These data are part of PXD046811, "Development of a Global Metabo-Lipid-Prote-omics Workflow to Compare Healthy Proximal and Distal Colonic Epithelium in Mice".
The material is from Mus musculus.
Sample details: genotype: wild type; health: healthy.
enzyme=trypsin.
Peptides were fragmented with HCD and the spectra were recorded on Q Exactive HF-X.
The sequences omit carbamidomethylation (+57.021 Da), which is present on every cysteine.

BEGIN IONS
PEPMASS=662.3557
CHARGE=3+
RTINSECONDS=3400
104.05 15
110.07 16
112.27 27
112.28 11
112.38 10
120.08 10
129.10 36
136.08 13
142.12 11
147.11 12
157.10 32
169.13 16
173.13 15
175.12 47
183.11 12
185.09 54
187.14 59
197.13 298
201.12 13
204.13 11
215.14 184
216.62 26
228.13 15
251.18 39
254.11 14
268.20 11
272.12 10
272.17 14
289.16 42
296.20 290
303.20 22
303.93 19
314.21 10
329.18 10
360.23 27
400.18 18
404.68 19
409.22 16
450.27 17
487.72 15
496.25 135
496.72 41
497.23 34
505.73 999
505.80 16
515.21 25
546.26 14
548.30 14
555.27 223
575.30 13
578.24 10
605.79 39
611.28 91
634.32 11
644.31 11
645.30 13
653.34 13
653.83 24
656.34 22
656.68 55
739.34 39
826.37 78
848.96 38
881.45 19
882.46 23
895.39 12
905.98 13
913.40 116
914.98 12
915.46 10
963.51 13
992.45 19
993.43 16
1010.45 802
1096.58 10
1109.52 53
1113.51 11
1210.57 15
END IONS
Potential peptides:
1. RILISLATGNREEGGENR (confidence 60%)
2. anything else (confidence 40%)
Measured neutral mass: 1984.045 Da
Labelled peaks: 656.68 = prec-17(3+) | 175.12 = y_1 | 289.16 = y_2 | 848.96 = b_16(2+) | 645.30 = y_12(2+) | 905.98 = b_17(2+) | 914.98 = y_17(2+)